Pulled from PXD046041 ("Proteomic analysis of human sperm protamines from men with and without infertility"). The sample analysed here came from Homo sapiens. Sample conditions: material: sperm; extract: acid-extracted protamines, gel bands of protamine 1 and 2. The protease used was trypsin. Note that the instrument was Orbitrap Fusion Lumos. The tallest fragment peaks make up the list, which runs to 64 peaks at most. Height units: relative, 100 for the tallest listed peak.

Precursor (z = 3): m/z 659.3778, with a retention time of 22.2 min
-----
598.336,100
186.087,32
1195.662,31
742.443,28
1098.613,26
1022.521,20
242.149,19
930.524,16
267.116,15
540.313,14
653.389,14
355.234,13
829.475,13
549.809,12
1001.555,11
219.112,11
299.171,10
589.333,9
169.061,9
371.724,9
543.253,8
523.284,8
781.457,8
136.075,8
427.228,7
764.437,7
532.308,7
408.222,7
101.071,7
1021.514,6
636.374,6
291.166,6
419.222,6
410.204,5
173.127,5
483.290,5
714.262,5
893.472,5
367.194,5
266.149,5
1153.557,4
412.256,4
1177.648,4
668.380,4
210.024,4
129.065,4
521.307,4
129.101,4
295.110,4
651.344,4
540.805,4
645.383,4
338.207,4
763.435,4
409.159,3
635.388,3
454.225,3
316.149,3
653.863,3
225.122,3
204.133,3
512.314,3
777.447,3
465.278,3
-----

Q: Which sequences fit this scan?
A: GQIQLLQPPATSPLLQGSK
Match confidence: 0.99

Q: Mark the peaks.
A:
101.071: immonium Q
129.101: y1-18
169.061: b2-17
186.087: b2
242.149: internal QI
266.149: internal PPA
291.166: y3
299.171: b3
355.234: internal IQL
367.194: internal PPAT
371.724: y7^2+
410.204: b4-17
412.256: internal LLQG
419.222: y4
427.228: b4
454.225: internal PPATS
483.290: internal QIQL
512.314: a5
523.284: b5-17
532.308: y5
540.313: b5
540.805: y11-18^2+
549.809: y11^2+
589.333: y12-18^2+
598.336: y12^2+
635.388: b6-18
636.374: b6-17
645.383: y6
653.389: b6
742.443: y7
763.435: b7-18
764.437: b7-17
781.457: b7
829.475: y8
930.524: y9
1001.555: y10
1098.613: y11
1177.648: y12-18
1195.662: y12